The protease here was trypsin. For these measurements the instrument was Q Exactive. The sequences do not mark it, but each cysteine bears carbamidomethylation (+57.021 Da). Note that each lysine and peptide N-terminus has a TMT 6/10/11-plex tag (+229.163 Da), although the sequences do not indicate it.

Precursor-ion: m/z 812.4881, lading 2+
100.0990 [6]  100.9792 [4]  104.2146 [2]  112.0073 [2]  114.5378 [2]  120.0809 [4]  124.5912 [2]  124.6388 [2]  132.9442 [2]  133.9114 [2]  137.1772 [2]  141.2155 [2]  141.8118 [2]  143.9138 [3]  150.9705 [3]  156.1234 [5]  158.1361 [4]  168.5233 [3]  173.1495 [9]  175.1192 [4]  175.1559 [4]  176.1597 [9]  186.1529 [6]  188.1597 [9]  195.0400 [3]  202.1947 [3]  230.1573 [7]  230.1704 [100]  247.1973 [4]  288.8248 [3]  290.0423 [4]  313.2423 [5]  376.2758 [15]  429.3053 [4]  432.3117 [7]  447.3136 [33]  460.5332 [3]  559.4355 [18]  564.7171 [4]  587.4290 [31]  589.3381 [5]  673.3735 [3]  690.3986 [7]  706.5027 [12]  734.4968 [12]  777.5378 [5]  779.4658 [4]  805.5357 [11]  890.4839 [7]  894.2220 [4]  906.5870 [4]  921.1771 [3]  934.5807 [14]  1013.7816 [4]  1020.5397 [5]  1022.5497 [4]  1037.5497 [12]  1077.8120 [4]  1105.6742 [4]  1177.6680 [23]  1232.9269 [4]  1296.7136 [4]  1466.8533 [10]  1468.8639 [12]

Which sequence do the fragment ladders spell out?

The neutral mass calculated from the precursor m/z 812.4881 and charge 2+ is 1622.962 Da.

The y-ion series, read from the C-terminus, with a start of 19.018 (water plus a proton):
y1 376.2758: +357.2580 = K(+229.16)
y2 447.3136: +71.0378 = A
y4 690.3986: +243.0850 = possibly D + Q, or E + N, or G + W (order not shown)
y6 890.4839: +200.0853 = possibly A + E (order not shown)
y7 1037.5497: +147.0658 = F
Going from the last y ion to the whole peptide (MH+): 586.42 = K(+229.16) with the terminal +229.16

Beginning at a proton (1.007), read the b ions from the N-terminus:
b1 587.4290: +586.4217 = K(+229.16) with the terminal +229.16
b2 734.4968: +147.0678 = F
b3 805.5357: +71.0389 = A
b4 934.5807: +129.0450 = E
b6 1177.6680: +243.0873 = possibly D + Q, or E + N, or G + W (order not shown)
What remains between the final b ion and the whole peptide (MH+, less water)? 428.29 = possibly A + K(+229.16) (order not shown)

What the steps support is KFAE<gap 243.0873>AK; they leave the rest open.

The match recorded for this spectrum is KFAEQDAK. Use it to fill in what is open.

Gap 243.0873 -> QD (243.086)
Total: 1622.960 Da calculated, 1622.962 Da from the precursor.

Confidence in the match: 99%
Peak identities: whole tag at 230.17; y2+ at 447.31; b1+ at 587.43; b6+ at 1177.67; a1+ at 559.44; y1+ at 376.28; b4+ at 934.58; b2+ at 734.50; a2+ at 706.50; y7+ at 1037.55; b3+ at 805.54; y6+ at 890.48; y4+ at 690.40; a3+ at 777.54; b6++ at 589.34; y2-H2O+ at 429.31; a4+ at 906.59; Imm-F at 120.08; y4-NH3+ at 673.37